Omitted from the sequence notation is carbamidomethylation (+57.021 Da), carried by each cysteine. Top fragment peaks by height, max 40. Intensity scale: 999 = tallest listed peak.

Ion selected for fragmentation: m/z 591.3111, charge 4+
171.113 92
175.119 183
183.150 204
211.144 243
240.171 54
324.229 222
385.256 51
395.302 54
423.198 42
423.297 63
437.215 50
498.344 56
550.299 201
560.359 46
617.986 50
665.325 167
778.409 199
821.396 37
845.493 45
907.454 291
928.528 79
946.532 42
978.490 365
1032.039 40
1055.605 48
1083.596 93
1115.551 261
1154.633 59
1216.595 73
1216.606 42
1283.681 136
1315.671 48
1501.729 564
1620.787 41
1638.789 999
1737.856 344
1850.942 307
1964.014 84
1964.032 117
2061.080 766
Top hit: LGMPLLVHGEVTHAEIDIFDR
Match probability: 0.99
Theoretical neutral mass: 2361.2151 Da | Protein match: Dihydroorotase (pyrC, A0A7H8UI28) | Position in protein: 133-153 | Protein's organism: Enterobacter cloacae
Marked peaks: 171.113 b2; 175.119 y1; 183.150 internal PL-CO; 211.144 internal PL; 324.229 internal PLL; 423.198 internal VHGE; 423.297 internal PLLV; 437.215 y3; 550.299 y4; 560.359 internal PLLVH; 665.325 y5; 778.409 y6; 907.454 y7; 978.490 y8; 1115.551 y9; 1216.595 y10; 1315.671 y11; 1501.729 y13; 1620.787 y14-H2O; 1638.789 y14; 1737.856 y15; 1850.942 y16; 1964.032 y17; 2061.080 y18

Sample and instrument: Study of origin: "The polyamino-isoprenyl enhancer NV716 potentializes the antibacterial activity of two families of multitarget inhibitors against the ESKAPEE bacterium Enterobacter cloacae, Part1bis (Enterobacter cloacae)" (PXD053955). The sample was sourced from Enterobacter cloacae. Conditions of this sample: strain: ATCC 23355; material: cell lysate; extract: streptavidin enrichment of click-labelled proteins. Digestion was done with trypsin. The measurements were made on Q Exactive Plus. Where isotope peaks gave a fragment's charge, it was converted to its singly charged m/z.